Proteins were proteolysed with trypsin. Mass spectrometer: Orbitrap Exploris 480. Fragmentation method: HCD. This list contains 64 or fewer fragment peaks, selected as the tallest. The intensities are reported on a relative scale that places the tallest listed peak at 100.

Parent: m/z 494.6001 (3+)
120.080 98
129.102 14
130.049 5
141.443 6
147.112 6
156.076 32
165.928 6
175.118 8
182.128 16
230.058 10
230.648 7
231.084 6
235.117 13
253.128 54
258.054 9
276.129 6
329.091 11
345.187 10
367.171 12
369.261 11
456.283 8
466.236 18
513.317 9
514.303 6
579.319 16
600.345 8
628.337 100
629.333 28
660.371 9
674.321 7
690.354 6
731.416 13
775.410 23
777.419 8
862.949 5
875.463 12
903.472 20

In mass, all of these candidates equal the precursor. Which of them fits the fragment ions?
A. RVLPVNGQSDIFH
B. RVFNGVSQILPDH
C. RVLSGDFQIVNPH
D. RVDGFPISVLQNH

C
Number of matched b and y ions: 2 for A, 1 for B, 10 for C and 1 for D.

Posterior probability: 0.99
Identified fragments:
156.076: y1 +H
253.128: y2 +P
367.171: y3 +N
466.236: y4 +V
579.319: y5 +I
369.261: b3 +RVL
456.283: b4 +S
513.317: b5 +G
628.337: b6 +D
775.410: b7 +F
903.472: b8 +Q
235.117: y2-18
690.354: y6-17
120.080: b2-17(2+)
600.345: a6
875.463: a8